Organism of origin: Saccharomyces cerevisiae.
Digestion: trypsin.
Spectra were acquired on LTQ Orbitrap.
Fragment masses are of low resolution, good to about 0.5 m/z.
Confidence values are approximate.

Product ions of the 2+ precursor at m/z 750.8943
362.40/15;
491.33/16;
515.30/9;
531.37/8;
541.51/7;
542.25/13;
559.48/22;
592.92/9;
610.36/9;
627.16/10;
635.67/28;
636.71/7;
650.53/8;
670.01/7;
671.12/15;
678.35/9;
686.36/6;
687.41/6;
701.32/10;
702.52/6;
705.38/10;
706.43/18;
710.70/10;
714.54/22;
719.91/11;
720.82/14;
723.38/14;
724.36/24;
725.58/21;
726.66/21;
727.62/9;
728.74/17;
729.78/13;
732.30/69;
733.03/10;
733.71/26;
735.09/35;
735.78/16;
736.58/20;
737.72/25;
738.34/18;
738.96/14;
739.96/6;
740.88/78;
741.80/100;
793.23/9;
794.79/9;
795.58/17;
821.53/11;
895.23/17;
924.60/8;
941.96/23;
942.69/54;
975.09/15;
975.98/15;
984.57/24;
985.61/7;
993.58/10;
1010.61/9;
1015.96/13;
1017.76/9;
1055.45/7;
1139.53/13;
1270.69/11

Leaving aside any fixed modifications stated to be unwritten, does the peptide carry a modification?
Yes; a heavy SILAC label on K13.

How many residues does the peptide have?
13 residues long.

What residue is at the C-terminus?
It is lysine (K).

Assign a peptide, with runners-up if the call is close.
{"VMTNIFANLENTK(+6.02)": "confident, 99%"}

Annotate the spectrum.
741.80 [p-H2O++]; 942.69 [y8+]; 724.36 [y6+]; 559.48 [b5+]; 706.43 [b6+]; 795.58 [y7+]; 542.25 [b5-NH3+]; 1270.69 [y11+]; 610.36 [y5+]; 924.60 [y8-H2O+]; 531.37 [a5+]; 541.51 [b5-H2O+]